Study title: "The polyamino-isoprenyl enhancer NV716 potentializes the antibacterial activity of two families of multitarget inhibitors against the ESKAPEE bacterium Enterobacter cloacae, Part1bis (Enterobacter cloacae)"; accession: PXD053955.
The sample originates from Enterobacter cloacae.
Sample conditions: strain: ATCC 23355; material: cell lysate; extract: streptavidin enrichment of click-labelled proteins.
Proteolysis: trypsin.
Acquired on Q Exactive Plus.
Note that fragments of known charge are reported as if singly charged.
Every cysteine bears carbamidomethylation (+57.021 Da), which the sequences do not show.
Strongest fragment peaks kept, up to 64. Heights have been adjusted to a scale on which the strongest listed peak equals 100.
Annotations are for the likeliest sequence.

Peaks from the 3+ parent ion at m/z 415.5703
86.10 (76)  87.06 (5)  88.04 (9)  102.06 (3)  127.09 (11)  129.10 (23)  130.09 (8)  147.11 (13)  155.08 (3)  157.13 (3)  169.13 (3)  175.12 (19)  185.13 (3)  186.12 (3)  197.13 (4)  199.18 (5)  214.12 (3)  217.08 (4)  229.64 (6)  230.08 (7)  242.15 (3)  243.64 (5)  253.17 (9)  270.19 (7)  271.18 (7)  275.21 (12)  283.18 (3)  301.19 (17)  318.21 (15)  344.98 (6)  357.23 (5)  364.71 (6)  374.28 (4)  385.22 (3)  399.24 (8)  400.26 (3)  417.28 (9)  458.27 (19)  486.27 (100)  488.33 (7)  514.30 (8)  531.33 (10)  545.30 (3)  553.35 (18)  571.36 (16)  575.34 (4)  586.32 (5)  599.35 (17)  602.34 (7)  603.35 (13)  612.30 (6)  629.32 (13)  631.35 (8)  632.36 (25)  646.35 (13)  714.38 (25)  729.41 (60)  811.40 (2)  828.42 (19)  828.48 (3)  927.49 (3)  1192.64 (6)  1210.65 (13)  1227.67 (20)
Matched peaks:
147.11,y1 +K
646.35,y6
270.19,b2 +RI
357.23,b3 +S
486.27,b4 +E
243.64,b4 2+
599.35,b5 +L
129.10,y1-H2O
130.09,y1-NH3
253.17,b2-NH3
127.09,b2-NH3 2+
458.27,a4
571.36,a5
86.10,immonium L/I
102.06,immonium E
First choice: RISELAFPPSK (confidence 0.95)
Modified residues: none
Precursor mass error: -2.7 ppm
Matched intensity: 42%
Neutral mass: 1243.689 Da
Residues the ladder does not order: R1-I2, A6-S10